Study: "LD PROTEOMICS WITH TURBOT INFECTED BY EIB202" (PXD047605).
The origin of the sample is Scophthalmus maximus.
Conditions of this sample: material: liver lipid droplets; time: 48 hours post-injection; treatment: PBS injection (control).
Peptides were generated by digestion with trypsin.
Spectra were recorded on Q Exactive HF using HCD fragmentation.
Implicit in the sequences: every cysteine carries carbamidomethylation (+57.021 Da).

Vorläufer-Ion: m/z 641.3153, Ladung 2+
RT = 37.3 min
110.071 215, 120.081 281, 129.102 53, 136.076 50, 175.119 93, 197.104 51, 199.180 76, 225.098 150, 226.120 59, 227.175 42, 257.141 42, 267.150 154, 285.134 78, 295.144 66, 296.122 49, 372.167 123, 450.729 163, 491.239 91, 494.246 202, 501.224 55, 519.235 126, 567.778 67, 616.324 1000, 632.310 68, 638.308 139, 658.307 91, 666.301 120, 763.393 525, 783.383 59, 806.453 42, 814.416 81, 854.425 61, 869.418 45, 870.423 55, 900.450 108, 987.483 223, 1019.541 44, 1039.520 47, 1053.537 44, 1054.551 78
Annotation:
mz,ion
175.119,y(1)+ +R
616.324,y(5)+
763.393,y(6)+ +F
900.450,y(7)+ +H
450.729,y(7)++
987.483,y(8)+ +S
494.246,y(8)++
567.778,y(9)++ +F
295.144,b(2)+ +FF
519.235,b(4)+ +SH
666.301,b(5)+ +F
501.224,b(4)-H2O+
267.150,a(2)+
491.239,a(4)+
638.308,a(5)+
632.310,p-H2O++
197.104,internal SH-CO
225.098,internal SH
257.141,internal HF-CO
285.134,internal HF
372.167,internal FSH
110.071,imm. H
120.081,imm. F
Putative peptide: FFSHFPACLR
Posterior probability: 0.99
Chemical formula: C61H84N16O13S; Calculated mass: 1280.6124 Da; Intensity explained: 81%; Bond coverage: 6 of 9; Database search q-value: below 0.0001; Precursor neutral mass: 1280.616 Da; Order taken from the database: P6-L9